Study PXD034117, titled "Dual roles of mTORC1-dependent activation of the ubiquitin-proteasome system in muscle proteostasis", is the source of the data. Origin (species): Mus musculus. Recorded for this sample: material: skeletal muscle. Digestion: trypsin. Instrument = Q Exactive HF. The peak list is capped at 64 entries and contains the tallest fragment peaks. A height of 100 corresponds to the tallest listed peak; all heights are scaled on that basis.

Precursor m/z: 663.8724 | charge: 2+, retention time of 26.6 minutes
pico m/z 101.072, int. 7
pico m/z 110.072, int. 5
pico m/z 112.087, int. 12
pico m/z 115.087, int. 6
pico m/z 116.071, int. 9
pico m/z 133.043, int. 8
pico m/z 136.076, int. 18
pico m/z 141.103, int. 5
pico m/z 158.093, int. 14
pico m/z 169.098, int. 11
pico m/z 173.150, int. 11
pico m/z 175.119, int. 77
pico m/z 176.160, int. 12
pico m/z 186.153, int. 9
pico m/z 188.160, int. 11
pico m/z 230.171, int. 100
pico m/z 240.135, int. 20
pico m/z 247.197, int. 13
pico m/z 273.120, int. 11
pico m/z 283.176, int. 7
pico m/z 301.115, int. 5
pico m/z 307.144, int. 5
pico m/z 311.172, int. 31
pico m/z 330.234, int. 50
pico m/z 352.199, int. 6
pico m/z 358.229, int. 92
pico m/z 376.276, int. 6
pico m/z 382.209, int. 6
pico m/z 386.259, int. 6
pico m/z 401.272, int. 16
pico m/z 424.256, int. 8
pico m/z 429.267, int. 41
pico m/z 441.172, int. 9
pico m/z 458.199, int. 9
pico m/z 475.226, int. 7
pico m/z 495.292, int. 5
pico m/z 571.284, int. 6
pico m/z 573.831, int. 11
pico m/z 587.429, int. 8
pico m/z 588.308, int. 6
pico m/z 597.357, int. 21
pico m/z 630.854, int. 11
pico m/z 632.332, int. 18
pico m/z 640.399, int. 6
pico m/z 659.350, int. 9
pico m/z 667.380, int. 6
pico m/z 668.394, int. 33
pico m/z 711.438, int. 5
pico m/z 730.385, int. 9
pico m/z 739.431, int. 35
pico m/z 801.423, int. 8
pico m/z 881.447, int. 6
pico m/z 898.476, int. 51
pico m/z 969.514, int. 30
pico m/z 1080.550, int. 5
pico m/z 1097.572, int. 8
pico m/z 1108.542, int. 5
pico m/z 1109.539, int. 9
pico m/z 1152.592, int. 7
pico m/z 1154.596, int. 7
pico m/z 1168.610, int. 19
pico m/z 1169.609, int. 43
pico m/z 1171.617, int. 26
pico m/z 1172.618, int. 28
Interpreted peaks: 101.072 Imm-Q, 112.087 Imm-R-NH3, 141.103 internal AP-CO, 158.093 y1-NH3, 169.098 internal AP, 175.119 y1, 230.171 intact tag, 240.135 internal APA, 273.120 y2-NH3, 301.115 internal GQD, 311.172 internal APAA, 330.234 a1, 358.229 b1, 401.272 a2, 424.256 internal PAAAL, 429.267 b2, 458.199 y4-NH3, 475.226 y4, 571.284 y5-NH3, 588.308 y5, 597.357 b4, 640.399 a5, 659.350 y6, 668.394 b5, 711.438 a6, 730.385 y7, 739.431 b6, 801.423 y8, 881.447 y9-NH3, 898.476 y9, 969.514 y10
First choice: [+229.1629]-QAPAAALGQDR (prob. 99%)
Calculated mass: 1325.7255 Da
Explained intensity: 67%
Bonds covered: 8 of 10
Organism: Mus musculus
Neutral mass: 1325.730 Da
Residues whose order the peaks leave open: G8-D10